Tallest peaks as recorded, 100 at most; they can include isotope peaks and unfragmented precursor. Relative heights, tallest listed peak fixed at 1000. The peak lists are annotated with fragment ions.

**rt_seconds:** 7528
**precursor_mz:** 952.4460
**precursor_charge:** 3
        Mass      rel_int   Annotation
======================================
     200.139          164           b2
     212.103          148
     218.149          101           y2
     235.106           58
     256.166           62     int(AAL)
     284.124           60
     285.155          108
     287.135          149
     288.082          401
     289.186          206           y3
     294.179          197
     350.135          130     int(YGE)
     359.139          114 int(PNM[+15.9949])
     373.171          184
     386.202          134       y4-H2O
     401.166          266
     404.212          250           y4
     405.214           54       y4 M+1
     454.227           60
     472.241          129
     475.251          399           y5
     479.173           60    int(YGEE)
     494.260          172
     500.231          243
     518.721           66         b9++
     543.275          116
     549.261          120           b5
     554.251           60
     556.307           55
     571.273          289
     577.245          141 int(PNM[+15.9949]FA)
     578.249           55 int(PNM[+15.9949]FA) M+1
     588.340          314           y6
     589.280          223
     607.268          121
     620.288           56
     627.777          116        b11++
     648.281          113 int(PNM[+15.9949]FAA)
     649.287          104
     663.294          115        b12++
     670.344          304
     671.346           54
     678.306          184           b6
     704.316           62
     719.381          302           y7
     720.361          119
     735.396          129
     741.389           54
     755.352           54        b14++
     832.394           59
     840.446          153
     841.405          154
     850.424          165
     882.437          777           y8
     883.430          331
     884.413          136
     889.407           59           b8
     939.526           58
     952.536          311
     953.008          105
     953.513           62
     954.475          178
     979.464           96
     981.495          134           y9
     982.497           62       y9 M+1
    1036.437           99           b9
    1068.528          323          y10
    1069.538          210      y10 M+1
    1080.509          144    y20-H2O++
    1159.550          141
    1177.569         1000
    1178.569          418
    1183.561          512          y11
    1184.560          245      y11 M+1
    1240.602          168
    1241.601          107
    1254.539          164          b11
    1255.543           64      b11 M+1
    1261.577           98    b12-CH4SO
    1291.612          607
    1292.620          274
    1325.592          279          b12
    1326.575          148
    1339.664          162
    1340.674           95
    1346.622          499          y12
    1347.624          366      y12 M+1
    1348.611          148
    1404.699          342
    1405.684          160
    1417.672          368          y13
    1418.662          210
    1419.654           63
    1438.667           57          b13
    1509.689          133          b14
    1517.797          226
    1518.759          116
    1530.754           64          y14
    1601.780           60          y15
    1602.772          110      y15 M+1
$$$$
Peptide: AKYGEEPNM[+15.9949]FAALAYDSVYMIADAAK, probability 99%
Formula: C128H191N29O41S2
Error: -1.1 ppm
Intensity explained: 44%
Bond coverage: 19 of 25
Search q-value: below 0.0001
Source protein: ABC transporter substrate-binding protein (IGS65_000420, A0AAX1K2I9)
Protein positions: 309-334
Organism: Streptococcus mutans
Observed mass: 2854.316 Da

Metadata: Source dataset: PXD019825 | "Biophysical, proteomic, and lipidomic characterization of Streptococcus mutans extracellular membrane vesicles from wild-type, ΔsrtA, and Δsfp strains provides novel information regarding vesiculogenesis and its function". This one is from Streptococcus mutans serotype C. Sample details: material: cytoplasmic membrane; medium: Terleckyj defined medium; genotype: srtA deletion. Proteins were proteolysed with trypsin. Data were collected on Q Exactive HF.